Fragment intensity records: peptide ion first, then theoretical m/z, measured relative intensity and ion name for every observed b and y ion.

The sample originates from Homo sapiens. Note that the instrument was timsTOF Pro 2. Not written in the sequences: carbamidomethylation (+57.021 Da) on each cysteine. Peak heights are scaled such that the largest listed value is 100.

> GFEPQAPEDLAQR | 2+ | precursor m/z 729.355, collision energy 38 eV
431.193=100 [b4]
487.299=48 [y4]
559.251=6 [b5]
630.288=37 [b6]
727.341=31 [b7]
731.368=13 [y6]
828.421=100 [y7]
899.458=60 [y8]
1027.517=27 [y9]
1124.569=36 [y10]
1253.612=12 [y11]

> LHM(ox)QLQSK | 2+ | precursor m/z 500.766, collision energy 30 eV
234.145=41 [y2]
251.150=41 [b2]
398.186=26 [b3]
475.287=60 [y4]
526.244=43 [b4]
603.346=61 [y5]
639.328=81 [b5]
750.381=100 [y6]
767.387=33 [b6]
854.419=62 [b7]
887.440=28 [y7]

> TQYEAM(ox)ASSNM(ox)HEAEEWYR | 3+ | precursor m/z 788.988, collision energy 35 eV
230.114=79 [b2]
338.182=51 [y2]
393.177=44 [b3]
522.219=24 [b4]
524.262=26 [y3]
560.246=14 [y8++]
593.257=51 [b5]
633.764=61 [y9++]
653.304=30 [y4]
690.786=53 [y10++]
734.302=35 [y11++]
777.818=49 [y12++]
782.347=19 [y5]
792.309=33 [b14++]
811.329=19 [b7]
813.336=76 [y13++]
853.384=18 [y6]
886.854=45 [y14++]
898.361=43 [b8]
922.372=58 [y15++]
982.427=26 [y7]
985.393=27 [b9]
986.894=59 [y16++]
1068.425=100 [y17++]
1119.485=6 [y8]
1380.564=15 [y10]

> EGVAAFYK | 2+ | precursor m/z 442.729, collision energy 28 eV
310.176=81 [y2]
457.245=71 [y3]
528.282=94 [y4]
599.319=100 [y5]
698.387=78 [y6]
755.409=57 [y7]

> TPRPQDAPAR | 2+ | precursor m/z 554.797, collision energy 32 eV
414.246=100 [y4]
657.331=41 [y6]
695.347=46 [b6]
754.384=56 [y7]
766.384=43 [b7]
934.474=34 [b9]

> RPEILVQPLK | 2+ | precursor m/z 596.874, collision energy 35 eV
357.250=100 [y3]
383.204=38 [b3]
584.377=46 [y5]
609.372=37 [b5]
708.440=57 [b6]
836.499=29 [b7]
1036.640=56 [y9]
1046.636=47 [b9]

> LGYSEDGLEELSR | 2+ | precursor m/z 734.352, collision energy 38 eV
334.176=97 [b3]
375.235=35 [y3]
421.208=47 [b4]
504.278=100 [y4]
550.251=7 [b5]
633.320=80 [y5]
665.278=59 [b6]
722.299=31 [b7]
746.404=41 [y6]
803.426=41 [y7]
835.383=29 [b8]
918.453=84 [y8]
964.426=28 [b9]
1047.495=64 [y9]
1093.468=30 [b10]
1134.527=68 [y10]
1206.552=27 [b11]
1297.591=38 [y11]
1354.612=28 [y12]

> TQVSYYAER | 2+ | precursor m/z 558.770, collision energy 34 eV
230.114=32 [b2]
304.162=36 [y2]
375.199=22 [y3]
538.262=37 [y4]
701.325=13 [y5]
788.357=100 [y6]
887.426=46 [y7]
942.420=21 [b8]
1015.484=22 [y8]

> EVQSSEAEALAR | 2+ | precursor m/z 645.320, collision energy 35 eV
246.156=44 [y2]
357.177=31 [b3]
430.277=45 [y4]
444.209=34 [b4]
559.320=29 [y5]
630.357=100 [y6]
731.321=29 [b7]
759.400=61 [y7]
846.432=44 [y8]
860.363=26 [b8]
933.464=58 [y9]
1044.484=41 [b10]
1061.522=36 [y10]

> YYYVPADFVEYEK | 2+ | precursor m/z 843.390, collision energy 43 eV
327.134=69 [b2]
490.197=22 [b3]
589.266=20 [b4]
814.398=57 [y6]
929.425=47 [y7]
1000.462=61 [y8]
1097.515=100 [y9]
1359.647=15 [y11]

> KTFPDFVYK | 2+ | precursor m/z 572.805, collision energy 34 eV
310.176=58 [y2]
409.245=64 [y3]
556.313=56 [y4]
589.298=68 [b5]
671.340=47 [y5]
736.366=44 [b6]
768.393=100 [y6]
835.435=89 [b7]
915.461=59 [y7]
998.498=42 [b8]
1016.509=27 [y8]